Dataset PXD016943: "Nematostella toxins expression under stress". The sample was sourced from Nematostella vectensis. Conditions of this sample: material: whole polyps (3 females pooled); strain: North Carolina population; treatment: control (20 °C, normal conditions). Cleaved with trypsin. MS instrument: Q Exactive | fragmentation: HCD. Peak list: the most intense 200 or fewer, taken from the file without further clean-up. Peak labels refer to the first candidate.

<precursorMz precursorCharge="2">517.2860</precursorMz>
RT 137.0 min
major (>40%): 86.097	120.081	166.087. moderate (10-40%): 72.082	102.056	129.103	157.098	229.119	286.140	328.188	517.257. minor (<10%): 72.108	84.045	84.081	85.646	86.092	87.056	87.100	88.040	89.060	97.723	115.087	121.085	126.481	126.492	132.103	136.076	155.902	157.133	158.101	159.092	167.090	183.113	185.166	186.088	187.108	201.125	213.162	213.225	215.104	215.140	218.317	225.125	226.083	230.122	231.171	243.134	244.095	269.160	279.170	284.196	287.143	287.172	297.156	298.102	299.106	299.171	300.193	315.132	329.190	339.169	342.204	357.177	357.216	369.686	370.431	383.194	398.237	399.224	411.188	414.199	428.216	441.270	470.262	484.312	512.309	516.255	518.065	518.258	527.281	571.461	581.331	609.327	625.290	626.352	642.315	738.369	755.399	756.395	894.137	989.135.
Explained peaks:
- y1, 166.087
- y2, 279.170
- b2, 229.119
- b3, 328.188
- b4, 441.270
- b5, 512.309
- b6, 626.352
- b7, 755.399
- b6-NH3, 609.327
- b7-NH3, 738.369
- a2, 201.125
- a3, 300.193
- a5, 484.312
- int(VL-CO), 185.166
- int(AN), 186.088
- int(DV-CO), 187.108
- int(VL), 213.162
- int(DV), 215.104
- int(EL-CO), 215.140
- int(EL-H2O), 225.125
- int(NE-H2O), 226.083
- int(EL), 243.134
- int(NE), 244.095
- int(VLA), 284.196
- int(LAN), 299.171
- int(ANE), 315.132
- int(NEL-H2O), 339.169
- int(NEL), 357.177
- int(DVLA), 399.224
- int(LANE), 428.216
- imm. V, 72.082
- imm. E-H2O, 84.045
- imm. L/I, 86.097
- imm. N, 87.056
- imm. D, 88.040
- imm. E, 102.056
- imm. F, 120.081
- imm. L/I 13C, 87.100
- imm. F 13C, 121.085
- y1 13C, 167.090
- b2 13C, 230.122
- b3 13C, 329.190
Shortlist:
  LDVLANELF | near certain, 99%
Modified residues: none
Formula: C48H76N10O15
Calculated mass: 1032.5492 Da
Cleavages seen: 7 of 8
Source protein: Fructose-1,6-bisphosphatase isozyme 2 (NEMVEDRAFT_v1g172491, A7SNH7)
Location: 70-78
Species: Nematostella vectensis
Measured neutral mass: 1032.557 Da
Cleavage: one end was not made by the enzyme
Stretches of unproven order: L1-D2